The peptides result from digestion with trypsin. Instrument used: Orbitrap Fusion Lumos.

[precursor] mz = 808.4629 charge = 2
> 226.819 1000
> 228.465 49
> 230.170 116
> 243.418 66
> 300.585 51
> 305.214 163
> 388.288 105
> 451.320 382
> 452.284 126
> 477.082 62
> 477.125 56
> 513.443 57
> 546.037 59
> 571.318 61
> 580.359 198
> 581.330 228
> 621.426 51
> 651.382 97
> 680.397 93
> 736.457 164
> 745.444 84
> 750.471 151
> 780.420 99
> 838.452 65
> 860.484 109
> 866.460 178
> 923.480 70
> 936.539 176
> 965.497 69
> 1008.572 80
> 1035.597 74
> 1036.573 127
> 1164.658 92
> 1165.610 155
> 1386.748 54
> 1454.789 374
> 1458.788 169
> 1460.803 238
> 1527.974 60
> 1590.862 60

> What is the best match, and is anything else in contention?
[TMTpro]-FEVGEGIEK[TMTpro]
Confidence: 99%
Not ruled out: n/a

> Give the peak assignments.
305.214 is tag ion, 451.320 is y1, 452.284 is b1, 580.359 is y2, 581.330 is b2, 680.397 is b3, 750.471 is y4, 866.460 is b5, 923.480 is b6, 936.539 is y6, 1008.572 is a7, 1035.597 is y7, 1036.573 is b7, 1164.658 is y8, 1165.610 is b8

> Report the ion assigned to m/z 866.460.
At m/z 866.460: b5, corresponding to the first 5 residues (FEVGE), charge 1+.

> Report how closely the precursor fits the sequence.
That is an error of -0.1 ppm, since the calculated m/z is 808.4630.